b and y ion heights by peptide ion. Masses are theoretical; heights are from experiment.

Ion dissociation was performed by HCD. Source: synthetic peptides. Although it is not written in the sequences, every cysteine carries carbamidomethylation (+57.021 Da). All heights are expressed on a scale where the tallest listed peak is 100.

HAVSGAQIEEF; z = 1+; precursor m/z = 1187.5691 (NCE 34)
#1 166.086/3 y1
#2 209.103/100 b2
#3 308.172/43 b3
#4 395.204/15 b4
#5 452.225/15 b5
#6 523.262/41 b6
#7 651.321/62 b7
#8 764.405/22 b8
#9 893.448/12 b9
#10 1022.490/9 b10

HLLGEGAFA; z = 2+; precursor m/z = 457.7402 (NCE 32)
#1 237.123/50 y2
#2 251.150/38 b2
#3 275.653/2 b5++
#4 304.164/5 b6++
#5 364.234/11 b3
#6 421.256/8 b4
#7 550.298/13 b5
#8 607.320/63 b6
#9 678.357/100 b7
#10 825.425/6 b8

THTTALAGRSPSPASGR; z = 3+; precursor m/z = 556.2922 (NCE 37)
#1 175.119/5 y1
#2 239.114/61 b2
#3 244.135/1 y5++
#4 319.172/1 y3
#5 340.162/6 b3
#6 486.254/3 y10++
#7 487.262/6 y5
#8 521.773/8 y11++
#9 574.294/2 y6
#10 578.315/10 y12++
#11 613.834/16 y13++
#12 664.357/51 y14++
#13 671.347/13 y7
#14 714.881/100 y15++
#15 758.379/10 y8

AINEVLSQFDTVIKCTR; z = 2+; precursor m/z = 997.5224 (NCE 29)
#1 175.119/10 y1
#2 185.128/10 b2
#3 276.167/5 y2
#4 299.171/19 b3
#5 428.214/62 b4
#6 436.197/33 y3
#7 527.282/52 b5
#8 564.292/33 y4
#9 640.366/19 b6
#10 677.376/24 y5
#11 677.843/14 y11++
#12 727.398/10 b7
#13 734.385/24 y12++
#14 776.445/10 y6
#15 783.919/10 y13++
#16 848.440/10 y14++
#17 877.492/38 y7
#18 905.462/24 y15++
#19 992.519/38 y8
#20 1002.525/5 b9
#21 1139.588/52 y9
#22 1267.646/33 y10
#23 1354.678/100 y11
#24 1467.762/90 y12
#25 1566.831/19 y13

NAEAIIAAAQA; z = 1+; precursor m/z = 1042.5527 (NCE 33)
#1 186.087/27 b2
#2 218.114/6 y2
#3 289.151/3 y3
#4 315.130/27 b3
#5 386.167/100 b4
#6 499.251/63 b5
#7 544.309/3 y6
#8 612.335/17 b6
#9 683.372/15 b7
#10 754.409/11 b8
#11 825.446/4 b9

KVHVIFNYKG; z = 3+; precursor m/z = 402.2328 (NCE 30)
#1 183.118/11 b3++
#2 204.134/71 y2
#3 232.653/6 b4++
#4 289.195/9 b5++
#5 362.729/14 b6++
#6 365.230/91 b3
#7 367.198/51 y3
#8 419.750/11 b7++
#9 464.298/100 b4
#10 481.241/51 y4
#11 489.264/9 y8++
#12 577.382/20 b5
#13 628.309/100 y5
#14 741.393/20 y6
#15 838.493/11 b7

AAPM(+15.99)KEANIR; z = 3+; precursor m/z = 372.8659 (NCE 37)
#1 143.081/44 b2
#2 175.119/77 y1
#3 240.134/11 b3
#4 288.203/32 y2
#5 365.714/15 y6++
#6 402.246/25 y3
#7 439.232/14 y7++
#8 473.283/76 y4
#9 602.326/100 y5
#10 730.421/73 y6

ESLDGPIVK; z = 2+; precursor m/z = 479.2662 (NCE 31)
#1 147.113/33 y1
#2 217.082/9 b2
#3 246.181/29 y2
#4 359.265/2 y3
#5 371.229/4 y7++
#6 456.318/14 y4
#7 513.340/91 y5
#8 628.366/100 y6
#9 741.451/25 y7
#10 828.483/9 y8

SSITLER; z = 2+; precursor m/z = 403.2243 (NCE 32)
#1 175.071/12 b2
#2 175.119/21 y1
#3 304.162/7 y2
#4 417.246/23 y3
#5 518.293/100 y4
#6 631.377/33 y5
#7 718.409/6 y6

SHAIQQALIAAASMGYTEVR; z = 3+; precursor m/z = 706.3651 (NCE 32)
#1 175.119/17 y1
#2 225.098/7 b2
#3 274.187/22 y2
#4 296.135/7 b3
#5 333.172/10 b6++
#6 368.690/43 b7++
#7 403.230/8 y3
#8 409.219/6 b4
#9 425.233/58 b8++
#10 481.775/50 b9++
#11 504.278/16 y4
#12 517.293/45 b10++
#13 537.278/5 b5
#14 552.812/14 b11++
#15 588.330/4 b12++
#16 665.337/9 b6
#17 667.341/21 y5
#18 724.362/100 y6
#19 736.374/56 b7
#20 849.458/84 b8
#21 855.403/44 y7
#22 857.933/3 b17++
#23 942.435/77 y8
#24 962.542/21 b9
#25 1013.472/51 y9
#26 1015.528/3 y19++
#27 1033.579/11 b10
#28 1084.509/40 y10
#29 1104.616/4 b11
#30 1155.546/33 y11
#31 1268.630/8 y12

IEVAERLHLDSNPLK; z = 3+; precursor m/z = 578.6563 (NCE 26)
#1 147.113/5 y1
#2 243.134/35 b2
#3 342.202/4 b3
#4 357.250/4 y3
#5 462.251/2 y8++
#6 474.767/6 b8++
#7 531.309/3 b9++
#8 558.325/7 y5
#9 588.822/2 b10++
#10 596.844/3 y10++
#11 661.365/6 y11++
#12 673.352/7 y6
#13 689.360/22 b12++
#14 696.883/33 y12++
#15 737.886/7 b13++
#16 746.418/100 y13++
#17 786.436/7 y7
#18 794.428/4 b14++
#19 810.939/48 y14++

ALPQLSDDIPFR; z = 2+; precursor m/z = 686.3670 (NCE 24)
#1 185.128/2 b2
#2 419.240/4 y3
#3 523.324/1 b5
#4 532.324/2 y4
#5 594.306/100 y10++
#6 849.410/6 y7
#7 953.494/1 b9
#8 962.494/7 y8
#9 1090.553/1 y9
#10 1187.605/5 y10

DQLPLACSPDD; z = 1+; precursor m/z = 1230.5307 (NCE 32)
#1 244.093/66 b2
#2 249.072/3 y2
#3 346.124/100 y3
#4 357.177/35 b3
#5 433.157/34 y4
#6 454.230/13 b4
#7 567.314/6 b5
#8 593.187/10 y5
#9 638.351/16 b6
#10 664.224/6 y6
#11 777.308/1 y7
#12 798.381/5 b7
#13 874.361/40 y8
#14 885.413/5 b8
#15 987.445/5 y9

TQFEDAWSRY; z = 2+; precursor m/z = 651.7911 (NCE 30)
#1 230.114/83 b2
#2 338.182/3 y2
#3 377.182/9 b3
#4 425.214/13 y3
#5 506.225/2 b4
#6 611.294/18 y4
#7 621.251/2 b5
#8 682.331/27 y5
#9 797.358/31 y6
#10 926.400/35 y7
#11 1073.469/100 y8
#12 1201.527/1 y9